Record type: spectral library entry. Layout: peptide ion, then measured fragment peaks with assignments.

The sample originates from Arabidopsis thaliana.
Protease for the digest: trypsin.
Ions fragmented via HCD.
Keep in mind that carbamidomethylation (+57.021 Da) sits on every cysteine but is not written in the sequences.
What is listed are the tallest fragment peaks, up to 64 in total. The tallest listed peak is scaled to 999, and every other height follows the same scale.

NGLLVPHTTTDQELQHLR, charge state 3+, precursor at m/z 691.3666
110.072  332 <H immonium>
120.081  116
127.050  93
129.102  203
130.065  53
130.086  50
136.076  52
144.077  206 <a2>
147.113  109
159.113  286
166.061  183
172.071  545 <b2>
175.119  220 <y1>
178.086  145
185.108  93
187.108  57
190.071  97
204.134  54
207.097  38
207.124  97 <int PH-CO>
217.082  36 <int TD>
226.118  122
235.119  999 <int PH>
239.114  111 <int HT>
244.093  38 <int DQ>
257.161  91 <a3>
267.145  110 <b3-H2O>
268.128  190 <b3-NH3>
270.160  131
285.155  886 <b3>
288.203  103 <y2>
298.153  53
381.211  87 <b4-NH3>
398.241  98 <b4>
425.261  50 <y3>
430.235  40
453.251  39 <y7-H2O^2>
553.321  146 <y4>
599.286  50
616.309  213
646.320  47
646.787  94
647.289  101
655.333  37
666.404  149 <y5>
670.324  110
730.865  128 <y12-H2O^2>
738.321  38
745.872  50
771.383  39
779.393  55 <y13-H2O^2>
779.889  146 <y13-NH3^2>
788.396  169 <y13^2>
795.444  53 <y6>
876.311  49
923.504  145 <y7>
1139.587  40 <y9>
1240.626  54 <y10>
1241.620  82 <y10+i>
1242.642  41
1323.653  48 <y11-H2O>
1324.663  57 <y11-H2O+i>
1341.671  175 <y11>
1986.424  42
Reliability: 0.99